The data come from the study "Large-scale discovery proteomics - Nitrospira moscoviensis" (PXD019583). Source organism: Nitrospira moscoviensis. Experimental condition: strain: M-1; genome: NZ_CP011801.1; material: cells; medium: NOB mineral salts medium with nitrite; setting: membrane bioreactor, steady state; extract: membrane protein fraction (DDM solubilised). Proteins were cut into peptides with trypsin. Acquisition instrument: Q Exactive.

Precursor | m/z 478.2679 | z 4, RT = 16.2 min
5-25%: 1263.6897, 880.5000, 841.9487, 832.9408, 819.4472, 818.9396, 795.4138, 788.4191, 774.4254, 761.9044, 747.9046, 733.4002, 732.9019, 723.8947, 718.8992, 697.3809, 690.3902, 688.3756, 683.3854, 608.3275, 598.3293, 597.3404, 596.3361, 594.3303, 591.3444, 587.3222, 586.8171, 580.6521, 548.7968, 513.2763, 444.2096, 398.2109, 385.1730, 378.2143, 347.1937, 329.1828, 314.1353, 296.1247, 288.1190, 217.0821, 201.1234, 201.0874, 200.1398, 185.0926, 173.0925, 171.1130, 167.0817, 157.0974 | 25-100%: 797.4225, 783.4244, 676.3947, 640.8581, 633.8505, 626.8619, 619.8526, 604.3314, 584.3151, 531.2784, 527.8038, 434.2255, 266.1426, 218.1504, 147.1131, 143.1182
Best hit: VAEAERRLQVGGLPSEAK
Estimated confidence: high
Other possibilities: none in contention
Chemical formula: C81H140N26O27
Calculated monoisotopic mass: 1909.0381 Da
Precursor error: +2.3 ppm
Bonds covered: 8 of 17
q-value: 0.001
Protein: ATP synthase epsilon chain (atpC, A0A0K2G708)
Location: 98-115
Measured neutral mass: 1909.042 Da
Residues whose order the peaks leave open: E3-G12
Labelled peaks: {"218.1504": "y2", "633.8505": "b12 2+", "147.1131": "y1", "604.3314": "y17 3+", "531.2784": "y5", "434.2255": "y4", "143.1182": "a2", "266.1426": "y5 2+", "314.1353": "internal PSE", "200.1398": "y2-H2O", "171.1130": "b2", "185.0926": "internal PS", "329.1828": "y3-H2O", "296.1247": "internal PSE-H2O", "690.3902": "b13 2+", "385.1730": "internal PSEA", "167.0817": "internal PS-H2O", "157.0974": "internal VG", "201.0874": "internal AE", "795.4138": "b7-NH3", "580.6521": "y16 3+", "173.0925": "internal AE-CO", "217.0821": "internal SE", "201.1234": "y2-NH3", "288.1190": "internal SEA", "347.1937": "y3", "398.2109": "b7-NH3 2+", "596.3361": "b11-H2O 2+"}